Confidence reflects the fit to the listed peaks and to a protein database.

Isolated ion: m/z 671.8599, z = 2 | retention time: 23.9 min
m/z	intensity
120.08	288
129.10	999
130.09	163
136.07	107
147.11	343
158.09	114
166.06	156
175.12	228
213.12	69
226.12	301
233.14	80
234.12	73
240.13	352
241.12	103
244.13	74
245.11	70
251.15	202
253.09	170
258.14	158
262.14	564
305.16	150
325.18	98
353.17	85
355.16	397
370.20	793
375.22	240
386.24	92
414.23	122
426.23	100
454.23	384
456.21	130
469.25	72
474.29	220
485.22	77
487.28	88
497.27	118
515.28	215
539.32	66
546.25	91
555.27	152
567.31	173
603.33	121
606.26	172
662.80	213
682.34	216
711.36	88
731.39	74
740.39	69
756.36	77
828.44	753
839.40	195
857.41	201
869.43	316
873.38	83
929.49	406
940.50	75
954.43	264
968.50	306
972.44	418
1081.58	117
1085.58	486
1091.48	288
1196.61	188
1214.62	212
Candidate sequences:
1) KEGVTPQEVIDK - high
Chemical formula: C58H99N15O21
Theoretical neutral mass: 1341.7140 Da
Mass error: -6.5 ppm
Share of listed intensity explained: 63%
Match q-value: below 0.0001
Protein: Methionine--tRNA ligase (metG, A5FLM7)
Measured neutral mass: 1341.705 Da
Order not fixed by the main ion series: G3-V4
Explained peaks: y1 (147.11), y2 (262.14), y3 (375.22), y4 (474.29), y5 (603.33), y6 (731.39), y7 (828.44), y8 (929.49), y10 (1085.58), y11 (1214.62), b2 (258.14), b4 (414.23), b5 (515.28), b7 (740.39), b8 (869.43), b9 (968.50), b10 (1081.58), b11 (1196.61), y1-18 (129.10), y1-17 (130.09), y2-18 (244.13), y2-17 (245.11), b2-18 (240.13), b2-17 (241.12), b5-18 (497.27), a4 (386.24), a5 (487.28), a9 (940.50), int PQ (226.12), int PQE (355.16), int VTPQ (426.23), int PQEV (454.23), int TPQE (456.21), int PQEVI (567.31), int PQEVID (682.34)

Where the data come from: The sample material stems from Flavobacterium johnsoniae UW101. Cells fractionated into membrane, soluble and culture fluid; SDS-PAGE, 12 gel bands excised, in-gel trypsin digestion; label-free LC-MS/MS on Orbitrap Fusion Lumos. Sample details: strain: UW101; material: soluble fraction; extract: SDS-PAGE gel bands, trypsin digest. For digestion, trypsin was used. Acquired on Orbitrap Fusion Lumos.